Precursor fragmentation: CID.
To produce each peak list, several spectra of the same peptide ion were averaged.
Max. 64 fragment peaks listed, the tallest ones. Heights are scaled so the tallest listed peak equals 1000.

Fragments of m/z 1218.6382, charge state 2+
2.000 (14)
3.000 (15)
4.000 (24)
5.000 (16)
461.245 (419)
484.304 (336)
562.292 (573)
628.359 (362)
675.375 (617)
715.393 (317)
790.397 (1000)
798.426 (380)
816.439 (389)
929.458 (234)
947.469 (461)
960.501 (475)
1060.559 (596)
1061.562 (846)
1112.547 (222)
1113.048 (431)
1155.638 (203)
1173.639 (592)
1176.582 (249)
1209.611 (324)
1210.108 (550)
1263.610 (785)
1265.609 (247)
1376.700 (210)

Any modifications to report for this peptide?
None.

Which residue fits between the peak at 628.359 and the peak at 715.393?
Gap 87.034: serine (S), residue mass 87.032.

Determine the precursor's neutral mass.
2435.262 Da [(m/z − 1.00728) × 2].

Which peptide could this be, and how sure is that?
VIGITGSSTMLLSDTGIDLTQWK - 0.99

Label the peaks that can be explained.
y3+ (461.245) | b5+ (484.304) | y4+ (562.292) | b7+ (628.359) | y5+ (675.375) | b8+ (715.393) | y6+ (790.397) | b9-H2O+ (798.426) | b9+ (816.439) | b10-H2O+ (929.458) | b10+ (947.469) | y8+ (960.501) | b11+ (1060.559) | y9+ (1061.562) | y21++ (1112.547) | y21++ iso1 (1113.048) | b12-H2O+ (1155.638) | b12+ (1173.639) | y10+ (1176.582) | prec-H2O++ (1209.611) | prec-NH3++ (1210.108) | y11+ (1263.610) | y12+ (1376.700)

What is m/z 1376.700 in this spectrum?
The peak at m/z 1376.700 is the ion y12+, which here means the last 12 residues (LSDTGIDLTQWK), charge 1+.